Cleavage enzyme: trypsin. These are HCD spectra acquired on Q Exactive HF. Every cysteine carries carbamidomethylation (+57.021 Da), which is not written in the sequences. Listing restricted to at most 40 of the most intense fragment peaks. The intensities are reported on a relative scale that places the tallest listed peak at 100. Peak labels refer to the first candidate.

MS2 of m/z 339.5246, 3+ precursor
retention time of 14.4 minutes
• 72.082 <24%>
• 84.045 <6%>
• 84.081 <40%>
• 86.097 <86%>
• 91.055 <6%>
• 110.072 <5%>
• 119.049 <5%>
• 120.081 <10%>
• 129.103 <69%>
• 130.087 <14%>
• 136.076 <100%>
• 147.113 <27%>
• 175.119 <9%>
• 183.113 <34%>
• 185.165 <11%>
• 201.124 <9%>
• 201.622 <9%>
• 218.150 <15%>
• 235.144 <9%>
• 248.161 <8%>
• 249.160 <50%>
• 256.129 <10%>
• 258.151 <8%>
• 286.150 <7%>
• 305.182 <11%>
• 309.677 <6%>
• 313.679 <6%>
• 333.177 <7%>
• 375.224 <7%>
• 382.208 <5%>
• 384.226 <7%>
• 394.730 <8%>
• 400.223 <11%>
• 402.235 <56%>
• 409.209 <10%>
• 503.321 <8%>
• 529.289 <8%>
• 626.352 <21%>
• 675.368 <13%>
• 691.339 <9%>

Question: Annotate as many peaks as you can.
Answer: 147.113 is y1 | 375.224 is y3 | 503.321 is y4 | 309.677 is y5++ | 675.368 is y6 | 394.730 is y7++ | 129.103 is y1-H2O | 130.087 is y1-NH3 | 201.124 is a2 | 72.082 is immonium V | 84.045 is immonium E-H2O | 84.081 is immonium K-NH3 | 86.097 is immonium L/I

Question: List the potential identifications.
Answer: EVLGDKVEK
Confidence in the match: highly likely
Other candidates: none found

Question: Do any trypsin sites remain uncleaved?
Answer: Cleavage did not occur after K6; the total is 1.

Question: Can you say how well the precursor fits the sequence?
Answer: Since the calculated m/z is 339.5256, the error works out to -3.0 ppm.